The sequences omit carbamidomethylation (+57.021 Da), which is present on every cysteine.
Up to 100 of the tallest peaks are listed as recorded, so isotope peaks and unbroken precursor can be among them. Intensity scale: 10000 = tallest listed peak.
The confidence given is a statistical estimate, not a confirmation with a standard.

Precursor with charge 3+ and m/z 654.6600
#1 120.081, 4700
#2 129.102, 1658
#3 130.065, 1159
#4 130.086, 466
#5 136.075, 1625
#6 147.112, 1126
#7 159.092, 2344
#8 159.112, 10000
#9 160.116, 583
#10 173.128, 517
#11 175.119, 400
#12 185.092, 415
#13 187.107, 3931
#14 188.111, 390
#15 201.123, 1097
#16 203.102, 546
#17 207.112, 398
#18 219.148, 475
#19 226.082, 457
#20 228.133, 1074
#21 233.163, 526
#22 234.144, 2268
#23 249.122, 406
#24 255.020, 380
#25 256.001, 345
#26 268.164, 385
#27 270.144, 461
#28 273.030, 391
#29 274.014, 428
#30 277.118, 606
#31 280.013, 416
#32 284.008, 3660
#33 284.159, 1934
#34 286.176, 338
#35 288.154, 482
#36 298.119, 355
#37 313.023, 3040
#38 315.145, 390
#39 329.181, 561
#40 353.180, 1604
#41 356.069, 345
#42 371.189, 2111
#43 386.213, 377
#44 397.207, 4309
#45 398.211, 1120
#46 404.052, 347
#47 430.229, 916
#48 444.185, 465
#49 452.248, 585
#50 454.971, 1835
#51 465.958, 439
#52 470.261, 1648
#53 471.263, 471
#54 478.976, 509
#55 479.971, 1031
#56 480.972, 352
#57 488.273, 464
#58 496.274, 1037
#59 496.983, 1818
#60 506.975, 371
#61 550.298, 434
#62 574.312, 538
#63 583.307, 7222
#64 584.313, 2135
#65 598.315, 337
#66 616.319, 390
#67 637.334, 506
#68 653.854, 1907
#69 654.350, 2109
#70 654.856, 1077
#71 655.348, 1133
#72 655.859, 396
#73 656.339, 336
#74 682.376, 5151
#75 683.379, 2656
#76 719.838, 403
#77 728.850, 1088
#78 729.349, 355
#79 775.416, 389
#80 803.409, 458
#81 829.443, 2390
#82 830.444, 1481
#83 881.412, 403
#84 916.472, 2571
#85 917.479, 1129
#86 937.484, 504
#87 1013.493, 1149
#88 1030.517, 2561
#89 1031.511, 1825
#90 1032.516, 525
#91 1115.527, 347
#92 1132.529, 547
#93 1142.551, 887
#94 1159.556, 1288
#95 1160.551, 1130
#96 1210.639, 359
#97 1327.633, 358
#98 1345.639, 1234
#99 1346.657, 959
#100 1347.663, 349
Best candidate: SVTTVQWENSFVSVYSK picked at isotope +1 - 90%
Calculated monoisotopic mass: 1959.9578 Da; Explained intensity: 66%; Protein match: Pre-mRNA-processing-splicing factor 8 (PRPF8, Q6P2Q9); Protein positions: 1164-1180; Organism: Homo sapiens
Peak assignments:
  120.081 immonium F
  129.102 y1-H2O
  130.086 y1-NH3
  136.075 immonium Y
  147.112 y1
  159.092 immonium W
  159.112 a2
  160.116 a2 13C
  173.128 int VT-CO
  185.092 int TT-H2O
  187.107 b2
  188.111 b2 13C
  201.123 int VT
  203.102 int TT
  228.133 int VQ
  234.144 y2
  268.164 int VSV-H2O
  270.144 b3-H2O
  286.176 int VSV
  288.154 b3
  315.145 int QW
  329.181 int TVQ
  371.189 b4-H2O
  397.207 y3
  398.211 y3 13C
  430.229 int TTVQ
  444.185 int QWE
  470.261 b5-H2O
  471.263 b5-H2O 13C
  488.273 b5
  496.274 y4
  583.307 y5
  584.313 y5 13C
  598.315 b6-H2O
  682.376 y6
  683.379 y6 13C
  829.443 y7
  830.444 y7 13C
  916.472 y8
  917.479 y8 13C
  1013.493 y9-NH3
  1030.517 y9
  1132.529 b10
  1159.556 y10
  1160.551 y10 13C
  1327.633 y11-H2O
  1345.639 y11

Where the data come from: Organism: Homo sapiens. The digestion used trypsin. Fragmentation technique: HCD.